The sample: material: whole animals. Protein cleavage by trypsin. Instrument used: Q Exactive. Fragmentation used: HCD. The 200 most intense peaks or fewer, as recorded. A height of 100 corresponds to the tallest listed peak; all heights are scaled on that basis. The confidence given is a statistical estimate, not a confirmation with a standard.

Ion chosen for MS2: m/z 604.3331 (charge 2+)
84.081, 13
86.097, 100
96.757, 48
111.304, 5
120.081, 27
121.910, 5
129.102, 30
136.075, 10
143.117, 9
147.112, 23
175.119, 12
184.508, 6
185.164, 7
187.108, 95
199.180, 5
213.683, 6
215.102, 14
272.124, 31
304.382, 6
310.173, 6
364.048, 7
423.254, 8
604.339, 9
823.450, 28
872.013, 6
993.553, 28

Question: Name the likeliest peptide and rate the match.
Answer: DVGILESALYK, 0.99

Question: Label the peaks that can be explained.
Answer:
mz,ion
84.081,immonium K-NH3
86.097,immonium L/I
129.102,y1-H2O
136.075,immonium Y
147.112,y1
187.108,a2
215.102,b2
272.124,b3
310.173,y2
423.254,y3
823.450,y7
993.553,y9

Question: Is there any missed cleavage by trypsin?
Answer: No site was missed.

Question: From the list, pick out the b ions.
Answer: b2 and b3.

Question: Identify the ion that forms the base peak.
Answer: m/z 86.097, ion immonium L/I, the immonium ion of leucine or isoleucine.